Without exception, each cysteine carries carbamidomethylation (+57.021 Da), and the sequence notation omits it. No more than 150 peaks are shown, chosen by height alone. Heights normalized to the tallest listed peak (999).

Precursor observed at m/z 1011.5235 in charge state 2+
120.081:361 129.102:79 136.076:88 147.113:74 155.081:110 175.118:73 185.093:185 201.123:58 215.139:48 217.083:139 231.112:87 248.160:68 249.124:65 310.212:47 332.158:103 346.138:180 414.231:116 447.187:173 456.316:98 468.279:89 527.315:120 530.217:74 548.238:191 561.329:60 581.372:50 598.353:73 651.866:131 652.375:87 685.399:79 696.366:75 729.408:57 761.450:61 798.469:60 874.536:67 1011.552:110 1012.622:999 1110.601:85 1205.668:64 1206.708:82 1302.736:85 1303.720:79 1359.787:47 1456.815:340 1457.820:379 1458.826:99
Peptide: DTFTTPGPPYALTVVDVTK (confidence 99%)
Precursor mass error: -1.6 ppm
Matched intensity: 52%
Residues whose order the peaks leave open: D1-T2, F3-T5, P6-G7, P9-A11, T13-V14, V15-V17
Fragment matches:
1457.820: y14 13C
120.081: immonium F
1456.815: y14
548.238: b5-H2O
346.138: b3-H2O
447.187: b4-H2O
217.083: b2
651.866: y12 2+
155.081: internal PG
1458.826: y14 13C2
136.076: immonium Y
231.112: internal TF-H2O
1302.736: y12
129.102: y1-H2O
147.113: y1
248.160: y2
874.536: y8
249.124: internal TF
1205.668: y11
761.450: y7
561.329: y5
201.123: internal TV
215.139: internal LT

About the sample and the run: Sample from Rattus norvegicus. The sample: material: neonatal cardiomyocyte and sympathetic neuron co-culture cells; treatment: co-culture with sympathetic stellate neurons. The sample was digested using trypsin. Instrument | Q Exactive.